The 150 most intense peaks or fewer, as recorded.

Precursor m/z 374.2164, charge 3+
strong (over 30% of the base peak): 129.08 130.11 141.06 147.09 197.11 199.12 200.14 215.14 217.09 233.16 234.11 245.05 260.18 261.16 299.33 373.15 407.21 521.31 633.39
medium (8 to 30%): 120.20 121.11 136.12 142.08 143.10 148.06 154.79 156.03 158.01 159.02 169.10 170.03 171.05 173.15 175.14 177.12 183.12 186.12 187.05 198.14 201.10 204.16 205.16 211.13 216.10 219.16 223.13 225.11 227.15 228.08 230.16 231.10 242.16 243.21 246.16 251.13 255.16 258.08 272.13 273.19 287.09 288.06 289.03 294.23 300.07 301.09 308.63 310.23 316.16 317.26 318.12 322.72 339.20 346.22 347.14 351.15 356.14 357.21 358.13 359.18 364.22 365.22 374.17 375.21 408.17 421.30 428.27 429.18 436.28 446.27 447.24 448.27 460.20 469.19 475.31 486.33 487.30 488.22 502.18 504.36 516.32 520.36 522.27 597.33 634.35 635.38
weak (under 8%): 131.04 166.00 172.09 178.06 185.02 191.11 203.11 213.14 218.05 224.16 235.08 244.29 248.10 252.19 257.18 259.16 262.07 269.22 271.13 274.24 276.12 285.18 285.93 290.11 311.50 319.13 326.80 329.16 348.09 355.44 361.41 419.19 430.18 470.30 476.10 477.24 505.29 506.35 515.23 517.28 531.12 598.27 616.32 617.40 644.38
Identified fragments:
* 147.09 = y1
* 129.08 = y1-H2O
* 197.11 = b2
* 260.18 = y2
* 486.33 = y4
* 169.10 = a2
* 269.22 = b5-H3PO4++
Peptide call: VPT(ph)KELLIK - possible / SVFINNVLSK - unlikely
Measured neutral mass: 1119.627 Da

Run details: Organism(s): Homo sapiens. Conditions of this sample: strain: HEK293 Flp-In T-REx; material: cells; extract: streptavidin pulldown (BioID). The instrument used was Orbitrap Fusion. Fragments were measured at unit resolution, so match them within 0.5 m/z.